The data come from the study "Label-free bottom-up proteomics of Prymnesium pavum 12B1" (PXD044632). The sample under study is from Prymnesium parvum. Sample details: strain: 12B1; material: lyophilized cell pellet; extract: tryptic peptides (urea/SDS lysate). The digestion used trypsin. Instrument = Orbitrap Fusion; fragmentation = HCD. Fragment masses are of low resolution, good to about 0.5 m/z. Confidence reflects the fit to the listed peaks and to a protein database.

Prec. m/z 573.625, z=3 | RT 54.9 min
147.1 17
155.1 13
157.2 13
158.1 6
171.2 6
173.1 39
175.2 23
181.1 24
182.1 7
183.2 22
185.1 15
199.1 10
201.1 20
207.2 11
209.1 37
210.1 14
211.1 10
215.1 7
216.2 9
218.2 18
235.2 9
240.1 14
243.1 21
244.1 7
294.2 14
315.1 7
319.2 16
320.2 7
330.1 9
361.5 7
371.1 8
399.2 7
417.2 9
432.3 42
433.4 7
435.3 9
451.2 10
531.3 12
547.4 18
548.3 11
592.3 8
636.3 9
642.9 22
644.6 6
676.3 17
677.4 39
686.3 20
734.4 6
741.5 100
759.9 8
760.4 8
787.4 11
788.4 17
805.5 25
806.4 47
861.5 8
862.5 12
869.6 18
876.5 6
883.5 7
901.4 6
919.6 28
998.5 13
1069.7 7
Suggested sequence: EAFSTNAEKPLVAADR, probability 99%
Mods: none; Formula: C74H119N21O26; Matched intensity: 45%; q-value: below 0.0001; Measured neutral mass: 1717.853 Da
Fragment ions: 175.2 y1, 181.1 y3++, 432.3 y4, 531.3 y5, 741.5 y7, 869.6 y8, 998.5 y9, 1069.7 y10, 592.3 y11++, 642.9 y12++, 686.3 y13++, 759.9 y14++, 201.1 b2, 157.2 y1-H2O, 677.4 y13-H2O++, 183.2 b2-H2O, 330.1 b3-H2O, 173.1 a2, 435.3 b4 or y8++, 433.4 y4 13C